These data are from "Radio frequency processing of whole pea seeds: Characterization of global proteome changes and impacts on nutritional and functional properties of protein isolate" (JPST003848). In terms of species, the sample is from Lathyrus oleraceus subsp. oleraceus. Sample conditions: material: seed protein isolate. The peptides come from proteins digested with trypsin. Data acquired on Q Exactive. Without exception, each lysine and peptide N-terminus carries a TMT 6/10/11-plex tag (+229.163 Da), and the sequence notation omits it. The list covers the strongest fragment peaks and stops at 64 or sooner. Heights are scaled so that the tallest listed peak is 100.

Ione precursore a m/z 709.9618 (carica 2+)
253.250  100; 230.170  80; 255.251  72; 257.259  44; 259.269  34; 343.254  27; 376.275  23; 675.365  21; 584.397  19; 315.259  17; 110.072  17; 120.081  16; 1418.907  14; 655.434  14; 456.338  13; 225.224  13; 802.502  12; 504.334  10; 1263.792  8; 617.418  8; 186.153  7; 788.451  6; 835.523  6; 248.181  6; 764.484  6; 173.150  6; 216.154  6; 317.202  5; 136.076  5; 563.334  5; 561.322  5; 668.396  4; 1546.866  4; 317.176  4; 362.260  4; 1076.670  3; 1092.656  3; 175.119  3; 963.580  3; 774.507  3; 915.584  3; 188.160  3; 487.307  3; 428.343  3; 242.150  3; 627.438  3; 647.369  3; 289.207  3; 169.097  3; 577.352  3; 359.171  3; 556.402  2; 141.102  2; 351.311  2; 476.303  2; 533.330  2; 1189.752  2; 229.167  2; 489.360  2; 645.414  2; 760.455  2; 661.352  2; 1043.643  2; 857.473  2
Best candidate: LLQAFLQK [0.99]
Modified residues: only the fixed ones
Formula: C62[13C]8H117N13[15N]2O15
Precursor error: +2.0 ppm
Explained intensity: 41%
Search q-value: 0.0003
Protein match: Importin N-terminal domain-containing protein (KIW84_045479, A0A9D4XN97)
Protein's organism: Pisum sativum
Neutral mass: 1417.909 Da
Residues whose order the peaks leave open: none
Fragment ions: y1 (376.275), y2 (504.334), y3 (617.418), y4 (764.484), y5 (835.523), y6 (963.580), y7 (1076.670), b1 (343.254), b2 (456.338), b3 (584.397), b4 (655.434), b5 (802.502), b6 (915.584), b7 (1043.643), y2-NH3 (487.307), a1 (315.259), a2 (428.343), a3 (556.402), a4 (627.438), a5 (774.507), p (1418.907), immonium F (120.081), tag ion (230.170)